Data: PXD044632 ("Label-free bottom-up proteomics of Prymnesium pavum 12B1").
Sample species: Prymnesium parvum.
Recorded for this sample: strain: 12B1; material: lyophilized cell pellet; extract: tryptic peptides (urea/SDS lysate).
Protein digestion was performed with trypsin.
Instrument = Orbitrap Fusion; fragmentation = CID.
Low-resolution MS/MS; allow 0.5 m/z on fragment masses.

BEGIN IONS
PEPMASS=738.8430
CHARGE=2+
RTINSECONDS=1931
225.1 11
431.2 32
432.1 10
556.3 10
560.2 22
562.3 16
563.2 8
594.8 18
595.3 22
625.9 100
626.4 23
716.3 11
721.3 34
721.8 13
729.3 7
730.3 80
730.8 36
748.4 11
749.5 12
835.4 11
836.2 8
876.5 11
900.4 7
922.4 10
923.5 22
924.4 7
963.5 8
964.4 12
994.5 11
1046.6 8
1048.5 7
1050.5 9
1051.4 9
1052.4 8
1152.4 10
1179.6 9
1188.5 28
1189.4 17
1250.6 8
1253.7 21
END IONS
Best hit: ANLQQSSGEMGQAR
Match probability: 0.90
Lower-ranked matches: -
PTMs: none; Theoretical neutral mass: 1475.6787 Da; Matched intensity: 17%; Bonds covered: 6 of 13; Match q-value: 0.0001; Precursor neutral mass: 1475.671 Da
Fragment annotation: y4 = 431.2; y4 M+1 = 432.1; y5 = 562.3; y5 M+1 = 563.2; b7 = 729.3; y7 = 748.4; y8 = 835.4; y9 = 922.4; b10 = 1046.6; y10 = 1050.5